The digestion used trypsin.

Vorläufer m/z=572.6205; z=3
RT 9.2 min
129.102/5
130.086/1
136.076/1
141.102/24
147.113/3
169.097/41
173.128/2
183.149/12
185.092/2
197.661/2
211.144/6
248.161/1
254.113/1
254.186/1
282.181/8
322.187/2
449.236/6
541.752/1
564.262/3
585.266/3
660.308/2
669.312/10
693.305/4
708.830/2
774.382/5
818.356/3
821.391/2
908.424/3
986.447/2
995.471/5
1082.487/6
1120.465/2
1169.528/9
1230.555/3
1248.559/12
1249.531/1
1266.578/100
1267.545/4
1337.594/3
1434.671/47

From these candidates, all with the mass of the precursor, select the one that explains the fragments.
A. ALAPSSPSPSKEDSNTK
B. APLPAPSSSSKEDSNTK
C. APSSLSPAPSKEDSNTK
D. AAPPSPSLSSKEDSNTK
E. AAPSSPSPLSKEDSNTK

Option B. b and y ions that find a matching peak: 7 for A, 18 for B, 9 for C, 8 for D and 7 for E.

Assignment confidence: near certain
What each peak is:
y12	1266.578
y14	1434.671
b2	169.097
a2	141.102
int(PL-CO)	183.149
y12-H2O	1248.559
y13++	669.312
y11	1169.528
b3	282.181
y10	1082.487
int(PL)	211.144
y4	449.236
y1-H2O	129.102
y15++	774.382
y9	995.471
y6	693.305
y8	908.424
y11++	585.266
y1	147.113
y5	564.262
y14-H2O++	708.830
int(PS)	185.092
y13-H2O++	660.308
y7	821.391
y2	248.161
y1-NH3	130.086
a3	254.186
y10++	541.752